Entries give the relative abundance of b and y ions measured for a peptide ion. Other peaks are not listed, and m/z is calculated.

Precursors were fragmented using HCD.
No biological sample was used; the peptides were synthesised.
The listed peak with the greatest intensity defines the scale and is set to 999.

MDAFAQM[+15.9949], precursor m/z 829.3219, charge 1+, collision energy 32
166.053=559 = y1
247.075=490 = b2
294.112=519 = y2
318.112=999 = b3
365.149=280 = y3
465.180=150 = b4
512.217=100 = y4
536.217=100 = b5
664.276=40 = b6

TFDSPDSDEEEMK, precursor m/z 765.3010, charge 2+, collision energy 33
147.113=130 = y1
249.123=739 = b2
278.153=180 = y2
364.150=529 = b3
407.196=180 = y3
451.182=140 = b4
536.238=190 = y4
540.214=310 = y9 2+
583.730=70 = y10 2+
665.281=200 = y5
780.308=110 = y6
867.340=300 = y7
982.367=200 = y8
1079.420=999 = y9
1166.452=420 = y10
1281.479=619 = y11

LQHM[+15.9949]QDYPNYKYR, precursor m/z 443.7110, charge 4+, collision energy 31
175.119=236 = y1
233.642=28 = y3 2+
242.150=28 = b2
263.626=14 = b4 2+
315.174=111 = y4 2+
338.182=527 = y2
372.195=83 = y5 2+
379.209=97 = b3
385.169=69 = b6 2+
420.722=999 = y6 2+
466.277=513 = y3
502.253=402 = y7 2+
510.898=55 = y11 3+
515.227=28 = b8 2+
526.244=83 = b4
559.767=55 = y8 2+
623.796=28 = y9 2+
629.341=541 = y4
697.314=28 = y10 2+
743.383=555 = y5
769.330=42 = b6
840.436=708 = y6

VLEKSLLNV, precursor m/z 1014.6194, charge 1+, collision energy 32
213.160=579 = b2
232.129=100 = y2
342.202=420 = b3
470.297=370 = b4
557.329=999 = b5
670.413=699 = b6
673.424=390 = y6
783.497=859 = b7
802.467=160 = y7
897.540=300 = b8
915.551=130 = y8

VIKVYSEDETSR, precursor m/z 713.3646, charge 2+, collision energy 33
175.119=40 = y1
213.160=80 = b2
341.255=90 = b3
363.199=40 = y3
440.323=230 = b4
492.241=130 = y4
603.386=20 = b5
607.288=460 = y10 2+
663.830=50 = y11 2+
736.311=70 = y6
823.343=310 = y7
986.406=999 = y8
1085.475=619 = y9
1213.570=250 = y10

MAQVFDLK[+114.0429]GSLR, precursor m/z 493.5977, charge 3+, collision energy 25
175.119=60 = y1
203.085=280 = b2
288.203=40 = y2
331.143=250 = b3
337.701=240 = y5 2+
375.235=70 = y3
394.243=280 = y6 2+
430.212=130 = b4
432.257=999 = y4
451.756=110 = y7 2+
524.268=20 = b8 2+
525.291=300 = y8 2+
574.825=310 = y9 2+
577.280=40 = b5
638.854=280 = y10 2+
674.373=719 = y11 2+
692.307=120 = b6
787.478=80 = y6
805.391=60 = b7
902.505=150 = y7
1049.574=180 = y8
1148.642=60 = y9

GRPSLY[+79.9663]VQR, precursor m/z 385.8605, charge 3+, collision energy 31
175.119=420 = y1
201.627=50 = y3 2+
214.130=290 = b2
256.153=30 = b5 2+
303.178=739 = y2
311.183=20 = b3
377.668=120 = b6 2+
379.683=20 = y5 2+
398.215=679 = b4
402.246=809 = y3
471.726=20 = y7 2+
511.299=689 = b5
645.276=999 = y4
754.328=230 = b6
758.360=60 = y5
845.392=60 = y6

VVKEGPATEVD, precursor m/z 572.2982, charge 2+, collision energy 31
134.045=180 = y1
199.144=470 = b2
233.113=689 = y2
327.239=40 = b3
341.200=20 = b7 2+
362.156=50 = y3
391.724=80 = b8 2+
456.245=380 = b9 2+
463.203=40 = y4
505.779=50 = b10 2+
513.303=90 = b5
522.764=20 = y10 2+
631.293=90 = y6
681.393=120 = b7
782.441=160 = b8
817.357=60 = y8
911.483=999 = b9
945.452=669 = y9
1010.552=30 = b10
1044.521=100 = y10

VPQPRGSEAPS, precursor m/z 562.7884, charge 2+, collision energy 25
197.128=90 = b2
203.103=859 = y2
274.140=70 = y3
325.187=50 = b3
461.741=190 = b9 2+
464.728=40 = y9 2+
510.267=120 = b10 2+
513.254=999 = y10 2+
800.390=290 = y8
851.437=120 = b8
922.474=839 = b9
928.448=190 = y9
1025.501=90 = y10

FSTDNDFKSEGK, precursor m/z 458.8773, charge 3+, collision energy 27
147.113=40 = y1
204.134=230 = y2
235.108=160 = b2
274.656=10 = y5 2+
333.177=30 = y3
348.190=160 = y6 2+
420.209=210 = y4
462.725=180 = y8 2+
520.238=270 = y9 2+
548.304=100 = y5
570.762=829 = y10 2+
614.278=999 = y11 2+
680.252=20 = b6
695.372=110 = y6
810.399=60 = y7
924.442=100 = y8
1039.469=90 = y9

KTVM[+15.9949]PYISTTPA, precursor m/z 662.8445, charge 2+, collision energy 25
187.108=999 = y2
288.155=70 = y3
368.689=20 = b6 2+
425.231=30 = b7 2+
468.747=20 = b8 2+
476.254=50 = b4
736.370=20 = b6
849.454=90 = b7
936.486=30 = b8
1037.534=60 = b9
1138.581=460 = b10

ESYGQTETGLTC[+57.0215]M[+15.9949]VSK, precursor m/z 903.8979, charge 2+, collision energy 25
217.082=60 = b2
234.145=320 = y2
333.213=90 = y3
480.249=80 = y4
565.225=150 = b5
640.279=220 = y5
666.273=100 = b6
685.818=70 = y12 2+
714.329=140 = y13 2+
741.327=509 = y6
795.316=100 = b7
795.861=500 = y14 2+
854.411=190 = y7
896.363=70 = b8
911.432=689 = y8
1012.480=789 = y9
1066.469=60 = b10
1141.523=549 = y10
1242.570=999 = y11
1370.629=120 = y12
1427.651=250 = y13
1573.651=60 = b14

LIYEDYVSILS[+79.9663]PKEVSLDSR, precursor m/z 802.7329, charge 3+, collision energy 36
175.119=160 = y1
227.175=509 = b2
262.151=999 = y2
377.178=60 = y3
390.239=60 = b3
515.780=80 = y9 2+
577.294=120 = y5
676.362=200 = y6
755.879=120 = y13 2+
805.405=250 = y7
933.500=90 = y8
944.459=120 = y16 2+
1030.553=569 = y9
1310.635=70 = y11